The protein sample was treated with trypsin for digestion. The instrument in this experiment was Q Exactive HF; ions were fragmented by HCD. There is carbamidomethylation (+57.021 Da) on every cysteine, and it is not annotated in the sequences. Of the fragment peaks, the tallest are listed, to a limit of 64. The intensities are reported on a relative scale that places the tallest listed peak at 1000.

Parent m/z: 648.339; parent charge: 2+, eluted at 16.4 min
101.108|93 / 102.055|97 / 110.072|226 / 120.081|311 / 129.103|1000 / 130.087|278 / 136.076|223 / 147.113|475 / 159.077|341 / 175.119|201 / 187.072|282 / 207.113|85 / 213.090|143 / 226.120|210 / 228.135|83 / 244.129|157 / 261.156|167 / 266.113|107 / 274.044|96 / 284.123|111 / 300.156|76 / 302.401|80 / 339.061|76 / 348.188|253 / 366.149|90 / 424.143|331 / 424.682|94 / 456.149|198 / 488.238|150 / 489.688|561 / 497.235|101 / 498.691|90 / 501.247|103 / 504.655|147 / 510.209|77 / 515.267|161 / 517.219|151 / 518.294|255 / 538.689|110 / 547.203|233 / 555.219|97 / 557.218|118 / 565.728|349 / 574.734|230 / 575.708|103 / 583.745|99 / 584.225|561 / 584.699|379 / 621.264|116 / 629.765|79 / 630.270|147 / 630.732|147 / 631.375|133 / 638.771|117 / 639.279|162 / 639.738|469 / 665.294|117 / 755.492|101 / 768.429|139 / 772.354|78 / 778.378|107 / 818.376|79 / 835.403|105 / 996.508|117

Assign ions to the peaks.
147.113: y1; 261.156: y2; 348.188: y3; 518.294: y5; 631.375: y6; 768.429: y7; 996.508: y9; 187.072: b2; 300.156: b3; 665.294: b6; 778.378: b7; 835.403: b8; 129.103: y1-H2O; 130.087: y1-NH3; 244.129: y2-NH3; 818.376: b8-NH3; 159.077: a2; 366.149: int NNH; 101.108: K immonium; 110.072: H immonium

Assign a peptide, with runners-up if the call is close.
DALNNHLGISNK
Conf.: 99%

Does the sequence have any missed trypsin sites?
Count: 0.

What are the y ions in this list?
y1, y2, y3, y5, y6, y7 and y9.